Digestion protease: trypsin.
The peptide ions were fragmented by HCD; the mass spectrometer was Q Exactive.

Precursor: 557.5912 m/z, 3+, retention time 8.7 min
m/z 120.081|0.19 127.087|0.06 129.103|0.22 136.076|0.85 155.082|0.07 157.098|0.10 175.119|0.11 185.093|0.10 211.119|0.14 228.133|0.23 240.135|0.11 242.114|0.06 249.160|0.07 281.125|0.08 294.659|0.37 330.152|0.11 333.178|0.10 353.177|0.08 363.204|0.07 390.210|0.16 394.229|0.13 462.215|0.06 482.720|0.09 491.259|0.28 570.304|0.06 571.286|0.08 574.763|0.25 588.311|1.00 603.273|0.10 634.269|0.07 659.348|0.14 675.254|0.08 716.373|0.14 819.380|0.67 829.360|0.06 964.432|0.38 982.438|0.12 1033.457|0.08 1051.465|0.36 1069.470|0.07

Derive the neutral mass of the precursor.
1669.752 Da, calculated as (m/z − 1.00728) × 3.

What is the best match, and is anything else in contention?
GGLYGGPSYCGAPTSQR (near certain)

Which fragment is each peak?
127.087 int(GP-CO), 136.076 Y immonium, 155.082 int(GP), 157.098 int(PS-CO), 175.119 y1, 185.093 int(PS), 228.133 b3, 242.114 int(GPS), 294.659 y5++, 390.210 y3, 482.720 y9-H2O++, 491.259 y4, 570.304 y5-H2O, 571.286 y5-NH3, 574.763 y11-H2O++, 588.311 y5, 603.273 y12-H2O++, 659.348 y6, 716.373 y7, 819.380 y8, 964.432 y9-H2O, 982.438 y9, 1051.465 y10-H2O, 1069.470 y10

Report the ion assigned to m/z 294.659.
m/z 294.659: y5++, the last 5 residues (PTSQR), charge 2+.

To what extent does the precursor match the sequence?
Error in ppm: -0.1 (calculated m/z 557.5912).